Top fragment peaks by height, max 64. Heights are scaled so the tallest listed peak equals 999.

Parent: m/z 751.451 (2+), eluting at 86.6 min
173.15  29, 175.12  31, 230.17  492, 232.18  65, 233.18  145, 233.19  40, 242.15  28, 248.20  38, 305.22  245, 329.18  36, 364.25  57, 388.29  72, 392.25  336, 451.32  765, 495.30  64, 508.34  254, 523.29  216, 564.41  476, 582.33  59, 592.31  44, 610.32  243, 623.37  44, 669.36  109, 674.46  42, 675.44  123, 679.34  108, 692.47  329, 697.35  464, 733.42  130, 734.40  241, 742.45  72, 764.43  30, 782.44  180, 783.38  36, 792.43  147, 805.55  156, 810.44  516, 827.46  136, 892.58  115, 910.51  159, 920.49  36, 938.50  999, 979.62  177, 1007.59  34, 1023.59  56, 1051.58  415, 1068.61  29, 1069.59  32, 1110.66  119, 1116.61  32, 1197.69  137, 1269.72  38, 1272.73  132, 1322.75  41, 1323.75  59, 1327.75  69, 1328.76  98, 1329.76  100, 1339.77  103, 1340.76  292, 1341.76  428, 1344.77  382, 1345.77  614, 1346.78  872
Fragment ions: 451.32 [y1 +K[+304.2071]]; 564.41 [y2 +I]; 692.47 [y3 +Q]; 805.55 [y4 +L]; 892.58 [y5 +S]; 979.62 [y6 +S]; 1110.66 [y7 +M]; 392.25 [b1 +[+304.2071]-S]; 523.29 [b2 +M]; 610.32 [b3 +S]; 697.35 [b4 +S]; 810.44 [b5 +L]; 938.50 [b6 +Q]; 1051.58 [b7 +I]; 674.46 [y3-H2O]; 675.44 [y3-NH3]; 592.31 [b3-H2O]; 679.34 [b4-H2O]; 792.43 [b5-H2O]; 920.49 [b6-H2O]; 364.25 [a1]; 495.30 [a2]; 582.33 [a3]; 669.36 [a4]; 782.44 [a5]; 910.51 [a6]; 1023.59 [a7]; 742.45 [precursor-H2O²⁺]; 242.15 [int. LQ]; 329.18 [int. SLQ]; 305.22 [intact tag]
Leading candidate: [+304.2071]-SMSSLQIK[+304.2071]
Estimated probability: 99%
Close rivals: nothing close
PTMs: a TMTpro tag on the N-terminus and a TMTpro tag on K8
Monoisotopic mass: 1500.8831 Da
Explained intensity: 57%
Bond coverage: 7 of 7
Protein: ATP-dependent RNA helicase DDX19A (Ddx19a, Q61655)
Protein's organism: Mus musculus
Measured neutral mass: 1500.887 Da
Stretches of unproven order: none

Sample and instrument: The sample under study is from Mus musculus. Experimental condition: run type: fraction series; material: cerebellum; fraction: 20. The digest was prepared with trypsin. Acquired on Orbitrap Exploris 480 with HCD.